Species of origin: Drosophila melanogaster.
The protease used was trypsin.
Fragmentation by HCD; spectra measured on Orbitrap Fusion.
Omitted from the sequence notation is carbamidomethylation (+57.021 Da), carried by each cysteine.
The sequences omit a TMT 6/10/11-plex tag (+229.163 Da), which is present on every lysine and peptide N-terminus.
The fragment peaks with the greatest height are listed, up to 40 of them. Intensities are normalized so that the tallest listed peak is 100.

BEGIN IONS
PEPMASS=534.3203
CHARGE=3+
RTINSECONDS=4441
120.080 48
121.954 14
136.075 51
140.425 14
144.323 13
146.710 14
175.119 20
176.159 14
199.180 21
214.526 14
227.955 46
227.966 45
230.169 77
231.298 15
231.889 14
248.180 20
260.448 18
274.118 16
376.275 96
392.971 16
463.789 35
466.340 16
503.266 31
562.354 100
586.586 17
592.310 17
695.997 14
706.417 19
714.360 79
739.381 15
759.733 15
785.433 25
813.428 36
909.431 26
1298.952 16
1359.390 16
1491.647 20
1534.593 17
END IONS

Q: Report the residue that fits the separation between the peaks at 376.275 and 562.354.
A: Spacing 186.079 -> tryptophan (W), residue mass 186.079.

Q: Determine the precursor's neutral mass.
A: Evaluating 3 × (m/z − 1.00728) gives 1599.939 Da.

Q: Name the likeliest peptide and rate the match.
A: DGTPGGVLIWK - very high

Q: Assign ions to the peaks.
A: y2+ = 562.354, y1+ = 376.275, b6+ = 714.360, whole tag = 230.169, b7+ = 813.428, b3+ = 503.266, a7+ = 785.433

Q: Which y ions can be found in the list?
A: y1 and y2.

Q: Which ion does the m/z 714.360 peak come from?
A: m/z 714.360: b6+, the first 6 residues (DGTPGG), charge 1+.

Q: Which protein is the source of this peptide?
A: Basigin, isoform G (Bsg, Q7KTJ7), residues 430 to 440.